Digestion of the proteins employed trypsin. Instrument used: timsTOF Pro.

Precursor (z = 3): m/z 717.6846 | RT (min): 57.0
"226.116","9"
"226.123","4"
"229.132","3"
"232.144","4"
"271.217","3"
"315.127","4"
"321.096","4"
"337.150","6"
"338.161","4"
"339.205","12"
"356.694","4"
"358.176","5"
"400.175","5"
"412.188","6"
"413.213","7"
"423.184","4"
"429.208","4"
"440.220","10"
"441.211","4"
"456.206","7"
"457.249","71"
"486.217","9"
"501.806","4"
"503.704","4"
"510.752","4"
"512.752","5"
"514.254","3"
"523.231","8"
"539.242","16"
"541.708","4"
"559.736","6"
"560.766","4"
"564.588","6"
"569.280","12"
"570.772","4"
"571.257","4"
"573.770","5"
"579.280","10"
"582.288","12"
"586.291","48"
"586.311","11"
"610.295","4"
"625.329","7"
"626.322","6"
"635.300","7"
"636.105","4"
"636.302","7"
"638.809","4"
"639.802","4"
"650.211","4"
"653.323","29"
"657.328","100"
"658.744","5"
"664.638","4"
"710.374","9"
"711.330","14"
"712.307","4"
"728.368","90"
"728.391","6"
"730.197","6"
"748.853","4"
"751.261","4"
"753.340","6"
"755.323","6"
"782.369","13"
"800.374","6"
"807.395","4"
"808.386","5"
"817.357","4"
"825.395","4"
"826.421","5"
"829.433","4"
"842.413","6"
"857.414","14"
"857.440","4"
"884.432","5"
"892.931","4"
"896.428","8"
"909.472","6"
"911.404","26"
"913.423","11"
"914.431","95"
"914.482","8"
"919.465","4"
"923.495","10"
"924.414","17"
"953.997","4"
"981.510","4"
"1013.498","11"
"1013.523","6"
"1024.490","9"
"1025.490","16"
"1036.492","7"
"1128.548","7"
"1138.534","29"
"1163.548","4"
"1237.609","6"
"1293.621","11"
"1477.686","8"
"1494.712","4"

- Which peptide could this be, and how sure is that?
  AGADPQIEELNVGEAAEPQGR (confidence 0.99)

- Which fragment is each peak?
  [(229.132, "y4²⁺"), (232.144, "y2"), (315.127, "b4"), (339.205, "PQI internal"), (412.188, "b5"), (429.208, "y8²⁺"), (440.220, "y4-NH3"), (457.249, "y4"), (486.217, "EELN internal"), (586.291, "y5"), (625.329, "a7"), (636.302, "b7-NH3"), (653.323, "b7"), (657.328, "y6"), (710.374, "PQIEEL internal"), (711.330, "y7-NH3"), (728.368, "y7"), (782.369, "b8"), (857.414, "y8"), (896.428, "y9-H2O"), (911.404, "b9"), (914.431, "y9"), (1013.498, "y10"), (1024.490, "b10"), (1138.534, "b11"), (1237.609, "b12"), (1477.686, "b15-NH3"), (1494.712, "b15")]

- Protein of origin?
  Cartilage acidic protein 1 isoform X1 (LOC106591788, A0A1S3QEX0, Salmo salar), residues 392 to 412; number of other genes with the same peptide: 2.

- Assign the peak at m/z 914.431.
  The ion at m/z 914.431 is y9, corresponding to the last 9 residues (GEAAEPQGR), charge 1+.